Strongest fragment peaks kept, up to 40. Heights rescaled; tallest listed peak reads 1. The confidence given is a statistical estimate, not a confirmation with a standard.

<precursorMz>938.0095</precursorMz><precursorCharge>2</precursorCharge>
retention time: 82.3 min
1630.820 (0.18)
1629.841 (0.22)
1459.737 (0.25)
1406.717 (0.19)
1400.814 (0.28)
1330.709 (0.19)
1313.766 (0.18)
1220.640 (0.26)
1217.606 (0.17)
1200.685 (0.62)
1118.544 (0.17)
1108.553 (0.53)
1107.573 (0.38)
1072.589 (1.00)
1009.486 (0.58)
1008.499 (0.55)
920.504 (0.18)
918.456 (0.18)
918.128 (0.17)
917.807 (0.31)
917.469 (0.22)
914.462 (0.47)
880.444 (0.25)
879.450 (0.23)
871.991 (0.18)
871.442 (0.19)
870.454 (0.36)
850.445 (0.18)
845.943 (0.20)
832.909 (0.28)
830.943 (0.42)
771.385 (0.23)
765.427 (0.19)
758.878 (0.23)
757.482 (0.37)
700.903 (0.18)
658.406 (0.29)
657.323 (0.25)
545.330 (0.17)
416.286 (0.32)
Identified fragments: 416.286: y4+; 545.330: y5+; 657.323: b6-H2O+; 700.903: y13++; 757.482: y7+; 758.878: b14++; 765.427: y14++; 830.943: y15++; 914.462: b8-H2O+; 1072.589: y10+; 1118.544: b10+; 1200.685: y11+; 1217.606: b11+; 1313.766: y12+; 1400.814: y13+; 1459.737: b13+; 1629.841: b15+
Best match: LTMESLKEGEVLEGIVK
P(correct): 99%
Alternatives: none
Elemental formula: C82H143N19O28S
Precursor mass error: -1.4 ppm
Matched intensity: 47%
Bonds covered: 12 of 16
Observed mass: 1874.004 Da
Residues the ladder does not order: L1-T2, E8-E10, V16-K17

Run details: Sample conditions: organism: acid mine drainage microbial community; material: biofilm; time: time point 0; setting: laboratory bioreactor, 40 °C, aerobic. Digestion of the proteins employed trypsin. For these measurements the instrument was LTQ Orbitrap Velos and fragmentation was done by CID.